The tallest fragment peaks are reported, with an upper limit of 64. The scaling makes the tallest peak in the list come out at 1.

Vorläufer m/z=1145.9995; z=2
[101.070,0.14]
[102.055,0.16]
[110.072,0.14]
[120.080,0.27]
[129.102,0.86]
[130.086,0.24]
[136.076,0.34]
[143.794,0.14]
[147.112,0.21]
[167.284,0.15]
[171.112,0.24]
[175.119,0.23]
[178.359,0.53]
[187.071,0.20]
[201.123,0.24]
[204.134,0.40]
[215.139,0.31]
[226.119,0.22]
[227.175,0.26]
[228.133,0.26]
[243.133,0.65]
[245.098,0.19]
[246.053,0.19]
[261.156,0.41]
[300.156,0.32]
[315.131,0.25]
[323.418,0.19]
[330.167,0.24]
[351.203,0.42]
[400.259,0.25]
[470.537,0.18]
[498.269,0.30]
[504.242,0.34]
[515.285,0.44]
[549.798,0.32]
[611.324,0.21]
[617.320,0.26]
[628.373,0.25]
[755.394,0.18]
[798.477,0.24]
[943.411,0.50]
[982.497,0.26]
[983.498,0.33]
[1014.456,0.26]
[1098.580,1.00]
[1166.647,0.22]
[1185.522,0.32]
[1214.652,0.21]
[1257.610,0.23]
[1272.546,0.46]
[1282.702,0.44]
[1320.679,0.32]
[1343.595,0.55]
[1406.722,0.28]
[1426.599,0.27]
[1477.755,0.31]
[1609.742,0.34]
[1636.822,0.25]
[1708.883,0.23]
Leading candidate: LEIGEQM(ox)MASGNAGC(cam)NNFFGK
Assignment confidence: 50%
Close rivals: LEIGEQMM(ox)ASGNAGC(cam)NNFFGK (confidence 45%)
The fragments leave the site open.
Organism: Vibrio cholerae
What each peak is under the best match: 147.112 is y1 +K, 204.134 is y2 +G, 351.203 is y3 +F, 498.269 is y4 +F, 943.411 is y8, 1014.456 is y9 +A, 1185.522 is y11 +GN, 1272.546 is y12 +S, 1343.595 is y13 +A, 243.133 is b2 +LE, 129.102 is y1-H2O, 130.086 is y1-NH3, 215.139 is a2, 300.156 is internal-EIG, 315.131 is internal-GEQ, 101.070 is immonium Q, 102.055 is immonium E, 120.080 is immonium F
Looks chimeric with: KATVDLGLNADIALGDGTVSTYFQHDILNENK (3+, m/z 1144.91): 261.156 is y2, 504.242 is y4, 515.285 is b5, 798.477 is b8, 982.497 is y8, 1098.580 is b11, 1282.702 is b13

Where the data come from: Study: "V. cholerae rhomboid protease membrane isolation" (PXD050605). The sample was obtained from Vibrio cholerae O1 biovar El Tor str. N16961. Sample conditions: strain: N16961; material: membrane fraction; fraction: gel band 10. Proteolysis: trypsin. Instrument | Orbitrap Fusion Lumos.